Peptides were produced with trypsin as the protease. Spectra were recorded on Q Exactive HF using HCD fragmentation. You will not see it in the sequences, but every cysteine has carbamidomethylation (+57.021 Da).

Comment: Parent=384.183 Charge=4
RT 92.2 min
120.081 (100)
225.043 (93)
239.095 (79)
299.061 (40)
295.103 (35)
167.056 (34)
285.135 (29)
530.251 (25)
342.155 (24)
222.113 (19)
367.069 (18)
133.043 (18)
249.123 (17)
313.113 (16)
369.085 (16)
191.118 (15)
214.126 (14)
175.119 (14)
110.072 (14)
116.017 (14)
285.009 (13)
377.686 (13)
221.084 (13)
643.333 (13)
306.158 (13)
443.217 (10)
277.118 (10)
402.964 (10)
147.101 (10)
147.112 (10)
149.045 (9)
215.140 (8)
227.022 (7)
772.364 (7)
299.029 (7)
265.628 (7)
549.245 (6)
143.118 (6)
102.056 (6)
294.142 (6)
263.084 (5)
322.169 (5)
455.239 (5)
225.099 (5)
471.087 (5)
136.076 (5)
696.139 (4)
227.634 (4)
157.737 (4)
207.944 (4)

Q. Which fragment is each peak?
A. 175.119: y1 +R | 306.158: y2 +M | 443.217: y3 +H | 222.113: y3++ | 530.251: y4 +S | 265.628: y4++ | 643.333: y5 +L | 322.169: y5++ | 285.135: b2 +FH | 342.155: b3 +G | 455.239: b4 +L | 377.686: y6-H2O++ | 102.056: Imm-E | 110.072: Imm-H | 120.081: Imm-F | 133.043: Imm-C(cam)

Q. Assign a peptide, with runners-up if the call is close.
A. FHGLCFELSHMR, 0.99

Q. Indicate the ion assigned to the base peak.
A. m/z 120.081 represents Imm-F, namely the immonium ion of phenylalanine.

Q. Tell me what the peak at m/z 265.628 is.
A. You are looking at y4++ at m/z 265.628, which corresponds to the last 4 residues (SHMR), charge 2+.

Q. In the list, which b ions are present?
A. b2, b3 and b4.